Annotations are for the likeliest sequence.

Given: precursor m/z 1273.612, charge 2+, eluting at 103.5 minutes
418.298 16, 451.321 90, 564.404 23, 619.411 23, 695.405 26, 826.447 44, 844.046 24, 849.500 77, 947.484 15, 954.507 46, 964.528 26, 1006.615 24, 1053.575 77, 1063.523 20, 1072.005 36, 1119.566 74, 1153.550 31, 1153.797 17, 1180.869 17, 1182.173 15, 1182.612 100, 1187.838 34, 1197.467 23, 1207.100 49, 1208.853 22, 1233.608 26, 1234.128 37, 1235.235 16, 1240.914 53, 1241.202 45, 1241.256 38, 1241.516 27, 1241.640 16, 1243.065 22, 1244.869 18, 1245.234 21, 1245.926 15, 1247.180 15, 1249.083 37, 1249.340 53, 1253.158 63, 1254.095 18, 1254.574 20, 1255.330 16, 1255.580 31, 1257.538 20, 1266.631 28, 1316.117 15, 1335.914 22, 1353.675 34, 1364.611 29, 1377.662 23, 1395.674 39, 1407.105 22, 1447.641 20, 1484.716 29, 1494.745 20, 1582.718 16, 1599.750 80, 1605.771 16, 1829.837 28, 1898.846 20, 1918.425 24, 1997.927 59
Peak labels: 1182.612 b7 | 451.321 y1 | 1599.750 b11 | 849.500 y5-H3PO4 | 1053.575 b6 | 1997.927 b15-H3PO4 | 954.507 b5 | 826.447 b4 | 1395.674 y10-H3PO4 | 1353.675 b9 | 1364.611 y9 | 1484.716 b10 | 1266.631 y9-H3PO4 | 1829.837 b13 | 695.405 b3 | 964.528 y6-H3PO4 | 619.411 y3-H3PO4 | 1898.846 b14-H3PO4 | 1494.745 y11-H3PO4 | 1582.718 b11-NH3 | 418.298 b1 | 947.484 y5
Peptide: (+304.21)-INYMQVEGNMDTES(+79.97)VK(+304.21) (confident)
Modifications: a TMTpro tag on the N-terminus, phosphorylation on S14 and a TMTpro tag on K16
Calculated mass: 2545.2091 Da
Matched intensity: 44%
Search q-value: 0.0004
From protein: SUMO-activating enzyme subunit (PF3D7_1237000, Q8I553)
Location: 622-637
Protein's organism: Plasmodium falciparum
Residues the ladder does not order: N2-Y3, G8-N9, T12-E13, S14-V15

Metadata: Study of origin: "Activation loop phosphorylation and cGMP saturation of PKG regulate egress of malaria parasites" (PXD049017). Sample source (organism): Plasmodium falciparum 3D7. Digested with trypsin. Spectra from Orbitrap Eclipse, fragmentation method CID.